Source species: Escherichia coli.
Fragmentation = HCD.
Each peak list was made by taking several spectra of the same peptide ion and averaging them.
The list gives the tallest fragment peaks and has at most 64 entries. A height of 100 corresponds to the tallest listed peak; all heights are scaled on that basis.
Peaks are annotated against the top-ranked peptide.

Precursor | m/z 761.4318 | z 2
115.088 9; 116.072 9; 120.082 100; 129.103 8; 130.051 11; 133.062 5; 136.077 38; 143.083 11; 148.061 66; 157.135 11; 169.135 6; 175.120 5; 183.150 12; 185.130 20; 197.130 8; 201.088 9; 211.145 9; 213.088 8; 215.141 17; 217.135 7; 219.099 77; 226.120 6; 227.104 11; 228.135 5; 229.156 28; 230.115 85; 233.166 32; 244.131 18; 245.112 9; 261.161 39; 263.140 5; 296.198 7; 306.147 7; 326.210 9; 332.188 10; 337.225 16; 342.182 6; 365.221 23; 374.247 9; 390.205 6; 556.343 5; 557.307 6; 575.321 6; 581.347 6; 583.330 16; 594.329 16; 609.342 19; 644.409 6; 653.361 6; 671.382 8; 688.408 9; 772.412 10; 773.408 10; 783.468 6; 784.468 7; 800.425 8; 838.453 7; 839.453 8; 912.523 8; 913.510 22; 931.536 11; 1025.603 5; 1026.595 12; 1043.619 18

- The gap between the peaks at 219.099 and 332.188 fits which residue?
  Gap 113.089: leucine or isoleucine (L/I), residue mass 113.084.

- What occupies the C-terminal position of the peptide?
  Glutamate, written E.

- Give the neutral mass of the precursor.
  Neutral mass = 2 × (m/z − 1.00728) = 1520.849 Da.

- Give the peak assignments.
  - 120.082: imm F
- 130.051: y1-H2O+
- 148.061: y1+
- 157.135: int LA-CO
- 185.130: int LA
- 201.088: y2-H2O+
- 219.099: y2+
- 228.135: int LN
- 233.166: a2+
- 261.161: b2+
- 332.188: y3+
- 374.247: b3+
- 390.205: int ELF
- 557.307: b5-H2O+
- 575.321: b5+
- 671.382: b6-NH3+
- 688.408: b6+
- 784.468: b7-NH3+
- 912.523: b8-H2O+
- 913.510: b8-NH3+
- 1025.603: b9-H2O+
- 1026.595: b9-NH3+
- 1043.619: b9+

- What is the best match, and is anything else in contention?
    LFLNSLLELFLAE | 99%

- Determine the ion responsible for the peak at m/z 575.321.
  m/z: 575.321 | Ion: b5+ | Description: the first 5 residues (LFLNS), charge 1+

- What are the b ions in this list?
  b2, b3, b5, b6 and b9.